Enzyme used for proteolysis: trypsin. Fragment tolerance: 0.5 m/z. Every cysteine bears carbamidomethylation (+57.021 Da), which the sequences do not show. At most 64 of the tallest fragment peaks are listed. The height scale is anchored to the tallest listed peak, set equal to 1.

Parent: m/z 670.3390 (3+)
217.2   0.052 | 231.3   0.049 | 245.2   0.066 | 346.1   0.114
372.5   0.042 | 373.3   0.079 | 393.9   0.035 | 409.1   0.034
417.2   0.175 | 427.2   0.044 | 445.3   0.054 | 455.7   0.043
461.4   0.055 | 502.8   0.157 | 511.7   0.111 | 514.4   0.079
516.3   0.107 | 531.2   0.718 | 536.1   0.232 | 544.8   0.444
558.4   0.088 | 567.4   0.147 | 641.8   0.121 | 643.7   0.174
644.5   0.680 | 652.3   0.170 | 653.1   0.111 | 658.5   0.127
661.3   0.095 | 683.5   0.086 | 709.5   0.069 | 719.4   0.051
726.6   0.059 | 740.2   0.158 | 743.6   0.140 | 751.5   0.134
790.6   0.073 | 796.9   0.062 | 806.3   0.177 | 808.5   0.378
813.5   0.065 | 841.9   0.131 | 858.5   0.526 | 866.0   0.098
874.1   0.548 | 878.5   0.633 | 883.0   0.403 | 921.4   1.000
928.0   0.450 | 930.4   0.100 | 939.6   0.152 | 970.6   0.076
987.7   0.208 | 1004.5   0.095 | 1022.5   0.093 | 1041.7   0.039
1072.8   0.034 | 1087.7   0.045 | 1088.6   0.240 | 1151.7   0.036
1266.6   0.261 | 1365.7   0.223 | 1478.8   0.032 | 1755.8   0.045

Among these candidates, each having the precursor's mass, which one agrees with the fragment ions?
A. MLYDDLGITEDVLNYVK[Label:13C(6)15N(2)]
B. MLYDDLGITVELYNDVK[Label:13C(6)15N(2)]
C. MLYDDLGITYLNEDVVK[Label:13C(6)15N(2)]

A, i.e. MLYDDLGITEDVLNYVK[Label:13C(6)15N(2)]. Matched fragment ions of the b and y series: 21 for A, 12 for B and 12 for C.

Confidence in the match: 0.99
Peak identities: 217.2 = a2 | 245.2 = b2 | 372.5 = y6++ | 417.2 = y3 | 461.4 = b8++ | 502.8 = b9-H2O++ | 511.7 = b9++ | 514.4 = y4-NH3 | 531.2 = y4 | 536.1 = y9-H2O++ | 544.8 = y9++ | 567.4 = b10-H2O++ | 644.5 = y5 | 683.5 = b12++ | 726.6 = y6-NH3 | 740.2 = b13++ | 743.6 = y6 | 751.5 = b6 | 790.6 = b7-H2O | 796.9 = b14++ | 808.5 = b7 | 858.5 = y7 | 874.1 = y15-H2O++ | 878.5 = b15++ | 883.0 = y15++ | 921.4 = b8 | 928.0 = b16++ | 930.4 = y16-H2O++ | 939.6 = y16++ | 970.6 = y8-NH3 | 987.7 = y8 | 1004.5 = b9-H2O | 1022.5 = b9 | 1088.6 = y9 | 1151.7 = b10 | 1266.6 = b11 | 1365.7 = b12 | 1478.8 = b13 | 1755.8 = b15